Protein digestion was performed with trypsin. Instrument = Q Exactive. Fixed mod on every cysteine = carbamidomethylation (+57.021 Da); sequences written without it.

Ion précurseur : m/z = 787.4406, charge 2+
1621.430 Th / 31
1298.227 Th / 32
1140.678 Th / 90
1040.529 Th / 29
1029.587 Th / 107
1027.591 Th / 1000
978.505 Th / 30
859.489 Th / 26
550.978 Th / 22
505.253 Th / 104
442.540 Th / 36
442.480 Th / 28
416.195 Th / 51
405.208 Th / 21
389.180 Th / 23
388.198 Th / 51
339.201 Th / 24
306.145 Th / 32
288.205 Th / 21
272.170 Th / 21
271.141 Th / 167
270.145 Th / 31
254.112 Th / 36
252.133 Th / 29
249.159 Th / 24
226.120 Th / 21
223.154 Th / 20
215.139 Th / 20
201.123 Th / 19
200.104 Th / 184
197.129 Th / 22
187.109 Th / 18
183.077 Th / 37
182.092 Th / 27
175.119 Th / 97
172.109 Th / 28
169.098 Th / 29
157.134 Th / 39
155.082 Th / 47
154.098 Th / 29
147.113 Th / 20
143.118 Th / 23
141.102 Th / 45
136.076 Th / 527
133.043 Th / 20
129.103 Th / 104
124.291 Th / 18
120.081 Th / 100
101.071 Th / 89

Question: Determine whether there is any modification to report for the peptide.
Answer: None to report.

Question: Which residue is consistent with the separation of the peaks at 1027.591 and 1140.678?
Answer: The two peaks differ by 113.087; this matches leucine or isoleucine (L/I), residue mass 113.084.

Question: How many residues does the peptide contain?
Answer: 15 residues.

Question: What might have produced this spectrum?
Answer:
  QAAYLPATVSVANIR (0.99)

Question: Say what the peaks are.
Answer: y10 1027.591, Imm-Y 136.076, b2 200.104, b3 271.141, y1 175.119, y11 1140.678, a1 101.071, b4-H2O 416.195, int. PA-CO 141.102, b2-NH3 183.077, b3-NH3 254.112, int. AAY 306.145, int. PAT 270.145, int. PA 169.098, int. PAT-H2O 252.133, a2 172.109, b2-H2O 182.092, y2 288.205, int. TV 201.123, int. VS 187.109

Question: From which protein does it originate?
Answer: Lipoprotein (TPHV1_100024, A0A0B7GQ35, Treponema phagedenis), residues 427 to 441; number of other genes with the same peptide: 1.

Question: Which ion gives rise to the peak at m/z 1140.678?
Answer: m/z 1140.678: y11, the last 11 residues (LPATVSVANIR), charge 1+.